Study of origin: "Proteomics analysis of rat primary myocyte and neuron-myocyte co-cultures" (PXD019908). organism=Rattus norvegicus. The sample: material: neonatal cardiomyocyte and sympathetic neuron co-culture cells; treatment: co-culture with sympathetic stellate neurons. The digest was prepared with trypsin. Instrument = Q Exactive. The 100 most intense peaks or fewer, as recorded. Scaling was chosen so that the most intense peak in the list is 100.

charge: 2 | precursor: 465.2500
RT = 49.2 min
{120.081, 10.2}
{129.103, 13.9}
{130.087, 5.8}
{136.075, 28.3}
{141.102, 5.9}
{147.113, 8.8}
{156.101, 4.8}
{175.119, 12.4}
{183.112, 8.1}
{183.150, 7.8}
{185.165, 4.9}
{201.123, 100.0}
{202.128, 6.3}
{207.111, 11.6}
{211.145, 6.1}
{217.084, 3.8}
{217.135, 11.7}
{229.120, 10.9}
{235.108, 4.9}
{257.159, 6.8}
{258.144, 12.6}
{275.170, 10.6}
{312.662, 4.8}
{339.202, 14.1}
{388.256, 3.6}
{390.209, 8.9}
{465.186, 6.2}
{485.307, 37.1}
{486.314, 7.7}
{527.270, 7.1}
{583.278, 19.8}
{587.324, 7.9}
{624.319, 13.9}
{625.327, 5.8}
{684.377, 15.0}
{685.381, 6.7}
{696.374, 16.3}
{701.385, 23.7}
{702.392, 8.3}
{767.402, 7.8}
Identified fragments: 147.113 y1, 275.170 y2, 388.256 y3, 485.307 y4, 701.385 y6, 229.120 b2, 129.103 y1-18, 130.087 y1-17, 257.159 y2-18, 258.144 y2-17, 201.123 a2, 183.150 internal PL-28, 211.145 internal PL, 217.084 internal SE, 339.202 internal PLQ, 202.128 a2 M+1, 486.314 y4 M+1, 702.392 y6 M+1
First choice: DLSEPLQK (99%)
Precursor error: -1.2 ppm
Explained intensity: 56%
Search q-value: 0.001
Precursor neutral mass: 928.485 Da
Residues whose order the peaks leave open: D1-L2, S3-E4